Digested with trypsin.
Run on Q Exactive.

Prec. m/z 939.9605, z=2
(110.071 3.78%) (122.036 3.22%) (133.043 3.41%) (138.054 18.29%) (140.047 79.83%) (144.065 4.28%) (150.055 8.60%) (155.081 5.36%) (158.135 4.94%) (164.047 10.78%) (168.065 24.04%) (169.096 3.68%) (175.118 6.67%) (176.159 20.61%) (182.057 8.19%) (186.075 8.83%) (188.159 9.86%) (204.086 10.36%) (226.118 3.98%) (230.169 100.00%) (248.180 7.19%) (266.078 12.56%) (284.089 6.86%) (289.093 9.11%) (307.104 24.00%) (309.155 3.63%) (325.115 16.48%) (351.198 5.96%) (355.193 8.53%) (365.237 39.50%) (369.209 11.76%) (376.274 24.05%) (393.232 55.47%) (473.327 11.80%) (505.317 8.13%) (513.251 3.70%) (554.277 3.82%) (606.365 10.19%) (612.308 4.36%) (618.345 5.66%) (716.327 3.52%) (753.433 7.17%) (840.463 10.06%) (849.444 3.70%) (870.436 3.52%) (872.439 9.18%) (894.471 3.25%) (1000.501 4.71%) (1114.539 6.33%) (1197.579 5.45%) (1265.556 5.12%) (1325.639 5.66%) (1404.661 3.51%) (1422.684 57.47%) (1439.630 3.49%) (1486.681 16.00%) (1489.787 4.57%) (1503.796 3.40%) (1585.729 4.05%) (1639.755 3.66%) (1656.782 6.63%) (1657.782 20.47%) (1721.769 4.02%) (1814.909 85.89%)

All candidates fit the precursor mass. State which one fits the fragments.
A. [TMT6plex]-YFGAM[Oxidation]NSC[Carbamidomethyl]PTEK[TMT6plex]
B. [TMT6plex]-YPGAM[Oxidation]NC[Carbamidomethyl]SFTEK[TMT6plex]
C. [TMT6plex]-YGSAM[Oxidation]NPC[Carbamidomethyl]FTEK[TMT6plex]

B. b and y ions matched to peaks: 5 for A, 10 for B and 6 for C.

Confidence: confident
Ions assigned:
376.274  y1
505.317  y2
606.365  y3
753.433  y4
840.463  y5
1000.501  y6
1114.539  y7
1486.681  y11
393.232  b1
618.345  b4
1197.579  y8-CH4SO
1325.639  y10-CH4SO
1422.684  y11-CH4SO
365.237  a1
226.118  internal PGA
133.043  imm(C(cam))
230.169  whole tag